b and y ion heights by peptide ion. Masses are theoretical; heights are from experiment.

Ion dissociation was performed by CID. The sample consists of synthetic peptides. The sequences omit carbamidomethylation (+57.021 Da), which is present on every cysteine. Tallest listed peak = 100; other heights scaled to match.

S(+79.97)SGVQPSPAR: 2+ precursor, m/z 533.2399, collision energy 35
175.119 / 3.0 y(1)
246.156 / 3.0 y(2)
255.038 / 3.0 b(2)
312.059 / 5.0 b(3)
328.180 / 2.0 y(6)++
343.209 / 10.0 y(3)
377.714 / 6.0 y(7)++
406.225 / 5.0 y(8)++
411.128 / 36.0 b(4)
430.241 / 2.0 y(4)
527.294 / 100.0 y(5)
539.186 / 2.0 b(5)
655.352 / 74.0 y(6)
723.271 / 2.0 b(7)
754.421 / 4.0 y(7)
811.442 / 5.0 y(8)
891.361 / 4.0 b(9)